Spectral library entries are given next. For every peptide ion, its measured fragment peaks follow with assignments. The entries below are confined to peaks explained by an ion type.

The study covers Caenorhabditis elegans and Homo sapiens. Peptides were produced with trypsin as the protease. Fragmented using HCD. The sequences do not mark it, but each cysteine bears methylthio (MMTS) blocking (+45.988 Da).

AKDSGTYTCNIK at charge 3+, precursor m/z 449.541
129.1024[0.53] [y1-H2O]
130.0865[0.11] [y1-NH3]
136.0757[1.00] [imm(Y)]
147.1128[0.17] [y1]
200.1393[0.11] [b2]
203.0660[0.03] [internal DS]
237.1233[0.06] [internal TY-CO]
251.0519[0.05] [internal TC]
260.1975[0.10] [y2]
264.0471[0.13] [internal CN]
265.1175[0.04] [internal TY]
315.1663[0.05] [b3]
361.1356[0.04] [internal DSGT]
365.0947[0.14] [internal TCN]
374.2404[0.06] [y3]
523.2365[0.24] [y4]
542.2562[0.10] [b6-H2O]
560.2668[0.09] [b6]
624.2834[0.35] [y5]
769.3329[0.05] [y6-H2O]
787.3452[0.05] [y6]
Probability correct: 99%

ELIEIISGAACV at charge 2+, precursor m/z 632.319
118.0866[0.36] [y1]
193.0465[0.34] [internal AC-CO]
215.1395[0.47] [a2]
216.0975[0.29] [internal SGA]
221.0414[0.21] [internal AC]
243.1341[1.00] [b2]
267.0833[0.97] [y2]
287.1346[0.27] [internal SGAA]
338.2069[0.31] [b3-H2O]
356.2180[0.48] [b3]
467.2520[0.33] [b4-H2O]
469.3018[0.15] [internal LIEI]
485.2611[0.58] [b4]
580.3327[0.23] [b5-H2O]
598.3455[0.44] [b5]
Probability correct: 99%